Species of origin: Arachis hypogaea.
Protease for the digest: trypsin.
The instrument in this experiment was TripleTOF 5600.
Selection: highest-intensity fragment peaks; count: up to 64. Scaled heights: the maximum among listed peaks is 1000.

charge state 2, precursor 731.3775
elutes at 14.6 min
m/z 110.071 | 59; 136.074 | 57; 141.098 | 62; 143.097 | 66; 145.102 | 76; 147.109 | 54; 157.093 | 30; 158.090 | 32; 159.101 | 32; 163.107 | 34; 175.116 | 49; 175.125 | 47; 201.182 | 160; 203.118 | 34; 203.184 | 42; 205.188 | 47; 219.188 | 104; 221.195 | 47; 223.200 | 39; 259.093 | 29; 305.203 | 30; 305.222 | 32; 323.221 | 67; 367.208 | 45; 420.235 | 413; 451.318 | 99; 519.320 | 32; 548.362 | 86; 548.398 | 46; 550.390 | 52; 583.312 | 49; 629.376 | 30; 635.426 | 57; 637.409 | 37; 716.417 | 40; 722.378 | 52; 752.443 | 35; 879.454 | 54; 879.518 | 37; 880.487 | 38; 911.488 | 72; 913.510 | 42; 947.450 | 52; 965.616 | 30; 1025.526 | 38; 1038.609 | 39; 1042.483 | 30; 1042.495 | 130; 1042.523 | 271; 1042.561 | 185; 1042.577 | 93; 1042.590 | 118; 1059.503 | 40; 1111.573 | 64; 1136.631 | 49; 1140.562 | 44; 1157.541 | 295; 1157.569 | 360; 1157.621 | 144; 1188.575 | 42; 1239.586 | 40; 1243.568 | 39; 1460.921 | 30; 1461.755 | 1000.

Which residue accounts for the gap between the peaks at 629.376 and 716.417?
The spacing of 87.041 matches serine (S), whose residue mass is 87.032.

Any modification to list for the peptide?
Yep: an iTRAQ 8-plex tag on the N-terminus and deamidation on N1.

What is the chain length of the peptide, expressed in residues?
A total of 9 residues.

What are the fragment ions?
175.116 y1 +R; 629.376 y5; 716.417 y6 +S; 879.454 y7 +Y; 1042.523 y8 +Y; 420.235 b1 +[+304.2054]-N[+0.9840]; 583.312 b2 +Y; 947.450 b5 +YSN; 1188.575 b7 +LQ; 158.090 y1-NH3; 1042.495 b6-H2O; 722.378 p-H2O 2+; 1461.755 p; 136.074 imm Y

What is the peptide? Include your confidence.
[+304.2054]-N[+0.9840]YYSNLQVR [99%]

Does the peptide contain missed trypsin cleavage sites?
Zero missed sites.

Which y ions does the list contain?
y1, y5, y6, y7 and y8.

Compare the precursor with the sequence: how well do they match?
Computed m/z 731.3856, giving -11.1 ppm error.

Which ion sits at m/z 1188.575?
m/z 1188.575 corresponds to b7, i.e. the first 7 residues (NYYSNLQ), charge 1+.